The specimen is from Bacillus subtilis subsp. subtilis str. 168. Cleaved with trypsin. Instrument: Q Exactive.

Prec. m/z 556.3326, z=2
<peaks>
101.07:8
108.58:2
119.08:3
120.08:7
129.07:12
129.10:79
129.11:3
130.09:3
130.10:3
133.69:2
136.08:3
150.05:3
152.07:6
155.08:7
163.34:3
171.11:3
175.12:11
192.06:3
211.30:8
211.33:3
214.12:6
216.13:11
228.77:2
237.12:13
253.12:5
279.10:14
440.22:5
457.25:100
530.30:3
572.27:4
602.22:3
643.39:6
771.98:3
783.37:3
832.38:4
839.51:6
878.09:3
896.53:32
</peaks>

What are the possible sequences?
SKGPVINGLAR
Confidence: 99%

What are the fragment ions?
175.12,y1
530.30,y5
643.39,y6
839.51,y8
896.53,y9
216.13,b2
129.11,immonium R

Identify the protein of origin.
Bifunctional oligoribonuclease and PAP phosphatase NrnA (nrnA, O34600), residues 267 to 277.

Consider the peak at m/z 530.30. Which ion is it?
The peak at m/z 530.30 is y5: the last 5 residues (NGLAR), charge 1+.

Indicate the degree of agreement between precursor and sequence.
The computed m/z is 556.3327; the error is therefore -0.3 ppm.

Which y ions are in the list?
y1, y5, y6, y8 and y9.